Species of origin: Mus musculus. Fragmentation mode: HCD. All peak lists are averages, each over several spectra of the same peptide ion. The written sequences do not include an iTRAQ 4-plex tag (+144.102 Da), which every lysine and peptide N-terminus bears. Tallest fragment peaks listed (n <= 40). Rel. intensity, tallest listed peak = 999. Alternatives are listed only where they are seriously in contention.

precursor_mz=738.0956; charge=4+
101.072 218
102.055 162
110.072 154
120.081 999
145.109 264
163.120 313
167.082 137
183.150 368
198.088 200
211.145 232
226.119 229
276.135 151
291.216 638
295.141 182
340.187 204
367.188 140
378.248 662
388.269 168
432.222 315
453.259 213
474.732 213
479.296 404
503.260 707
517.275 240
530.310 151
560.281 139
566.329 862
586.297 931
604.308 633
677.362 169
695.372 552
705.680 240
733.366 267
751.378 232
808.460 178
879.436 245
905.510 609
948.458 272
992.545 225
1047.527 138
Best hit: DTAATFQS[Phospho]VDGSPQAEQSPLESTSK
Confidence: possible
Alternatives: DTAATFQSVDGS[Phospho]PQAEQSPLESTSK (possible); DTAATFQSVDGSPQAEQS[Phospho]PLESTSK (unlikely)
Source protein: Zinc finger C3HC-type protein 1 (Zc3hc1, Q80YV2)
Species: Mus musculus
Assigned peaks (first sequence): {"Imm-F": 120.081, "b5-18": 586.297, "y4": 566.329, "b4": 503.260, "y2": 378.248, "y1": 291.216, "b5": 604.308, "y7": 905.510, "y5": 695.372, "y3": 479.296, "internal PL-28": 183.150, "b3": 432.222, "b8-98": 948.458, "b6-18": 733.366, "tag ion": 145.109, "b7": 879.436, "b6": 751.378, "internal PL": 211.145, "internal PQ": 226.119, "y8": 992.545, "Imm-Q": 101.072, "y7^2": 453.259, "internal PLE": 340.187, "y6": 808.460, "y5-18": 677.362, "Imm-E": 102.055, "internal FQ": 276.135, "b9-98": 1047.527}